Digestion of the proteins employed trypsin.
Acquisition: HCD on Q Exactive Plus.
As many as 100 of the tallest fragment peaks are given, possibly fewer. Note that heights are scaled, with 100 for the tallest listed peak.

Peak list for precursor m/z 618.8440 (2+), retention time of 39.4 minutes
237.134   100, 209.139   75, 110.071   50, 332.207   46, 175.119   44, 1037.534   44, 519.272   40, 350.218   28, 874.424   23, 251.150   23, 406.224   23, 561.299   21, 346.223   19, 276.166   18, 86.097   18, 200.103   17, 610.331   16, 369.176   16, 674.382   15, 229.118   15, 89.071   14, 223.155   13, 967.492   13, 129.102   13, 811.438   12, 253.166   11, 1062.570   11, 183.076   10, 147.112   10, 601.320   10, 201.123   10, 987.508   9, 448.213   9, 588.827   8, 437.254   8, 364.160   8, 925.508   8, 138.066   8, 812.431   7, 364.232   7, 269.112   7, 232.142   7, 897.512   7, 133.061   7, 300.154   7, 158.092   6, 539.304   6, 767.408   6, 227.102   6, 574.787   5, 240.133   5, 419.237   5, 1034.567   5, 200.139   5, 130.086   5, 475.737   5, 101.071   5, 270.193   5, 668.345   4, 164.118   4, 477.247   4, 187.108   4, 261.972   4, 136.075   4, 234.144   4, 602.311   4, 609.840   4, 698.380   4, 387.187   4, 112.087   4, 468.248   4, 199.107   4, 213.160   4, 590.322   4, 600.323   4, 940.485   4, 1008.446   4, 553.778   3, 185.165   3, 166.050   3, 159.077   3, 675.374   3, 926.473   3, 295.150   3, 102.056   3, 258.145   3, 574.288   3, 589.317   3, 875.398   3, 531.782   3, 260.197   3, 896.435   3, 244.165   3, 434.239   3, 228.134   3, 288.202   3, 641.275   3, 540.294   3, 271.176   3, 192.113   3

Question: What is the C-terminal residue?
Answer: R (arginine).

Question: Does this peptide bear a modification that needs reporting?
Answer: No modifications to list.

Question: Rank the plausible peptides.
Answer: LRAEVENLHR [secure, 99%]

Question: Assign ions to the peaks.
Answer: 110.07 immonium H | 175.12 y1 | 276.17 b5-H2O²⁺ | 86.10 immonium L/I | 610.33 precursor-NH3²⁺ | 967.49 y8 | 253.17 b2-NH3 | 1062.57 b9 | 925.51 b8 | 812.43 b7 | 897.51 a8 | 300.15 internal-AEV | 158.09 y1-NH3 | 539.30 y4 | 767.41 y6 | 1034.57 a9 | 475.74 y8-NH3²⁺ | 270.19 b2 | 668.35 y5 | 609.84 precursor-H2O²⁺ | 698.38 b6 | 112.09 immonium R-NH3 | 295.15 y2-NH3 | 102.06 immonium E | 531.78 b9²⁺

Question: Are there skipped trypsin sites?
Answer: 1 in total, after R2.

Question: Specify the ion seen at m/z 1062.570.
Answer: Ion b9 is the peak at m/z 1062.570: the first 9 residues (LRAEVENLH), charge 1+.

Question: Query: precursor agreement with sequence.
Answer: The deviation from the calculated m/z of 618.8440 is 0.0 ppm.

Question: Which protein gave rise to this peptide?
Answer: Myelin-oligodendrocyte glycoprotein (Mog, Q61885), residues 185 to 194.